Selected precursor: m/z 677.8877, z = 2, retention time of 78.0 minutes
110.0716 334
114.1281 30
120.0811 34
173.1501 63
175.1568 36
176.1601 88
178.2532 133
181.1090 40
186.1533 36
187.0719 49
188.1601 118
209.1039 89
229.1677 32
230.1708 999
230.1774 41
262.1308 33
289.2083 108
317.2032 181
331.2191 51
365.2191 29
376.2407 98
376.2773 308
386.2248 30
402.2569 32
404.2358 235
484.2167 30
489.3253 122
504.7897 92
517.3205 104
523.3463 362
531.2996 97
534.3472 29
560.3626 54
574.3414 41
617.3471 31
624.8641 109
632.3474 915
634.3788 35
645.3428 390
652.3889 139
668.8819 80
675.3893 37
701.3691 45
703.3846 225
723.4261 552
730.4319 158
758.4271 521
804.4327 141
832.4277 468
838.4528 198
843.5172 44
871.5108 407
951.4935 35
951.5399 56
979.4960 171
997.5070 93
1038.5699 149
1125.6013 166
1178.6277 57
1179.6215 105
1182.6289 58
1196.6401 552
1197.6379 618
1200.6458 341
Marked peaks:
y1	376.2773
y2	523.3463
y3	652.3889
y4	723.4261
y5	838.4528
y6	951.5399
y7	1038.5699
b1	317.2032
b2	404.2358
b3	517.3205
b4	632.3474
b5	703.3846
b6	832.4277
b7	979.4960
y3-H2O	634.3788
b2-H2O	386.2248
a1	289.2083
a2	376.2407
a3	489.3253
a5	675.3893
a6	804.4327
p-H2O 2+	668.8819
int DA	187.0719
immonium F	120.0811
cleaved tag	230.1708
Rank 1: [+229.1629]-SSLDAEFK[+229.1629]
Match probability: 99%
Modifications: a TMT 6/10/11-plex tag on the N-terminus and a TMT 6/10/11-plex tag on K8; Monoisotopic mass: 1353.7546 Da; Error: +4.6 ppm; Intensity explained: 52%; Backbone bonds with an ion: 7 of 7; Organism: Desulfitobacterium hafniense; Observed mass: 1353.761 Da; Cleavage: one end was not made by the enzyme

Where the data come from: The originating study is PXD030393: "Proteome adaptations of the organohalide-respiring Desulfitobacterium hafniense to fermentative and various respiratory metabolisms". Species sampled: Desulfitobacterium hafniense DCB-2. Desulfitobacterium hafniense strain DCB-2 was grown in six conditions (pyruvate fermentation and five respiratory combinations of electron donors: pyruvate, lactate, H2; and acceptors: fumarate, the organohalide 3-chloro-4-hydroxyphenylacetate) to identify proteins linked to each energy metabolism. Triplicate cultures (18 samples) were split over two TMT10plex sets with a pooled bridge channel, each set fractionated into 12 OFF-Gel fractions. Digestion: trypsin. Spectra were acquired by HCD fragmentation; the instrument was Orbitrap Fusion Lumos.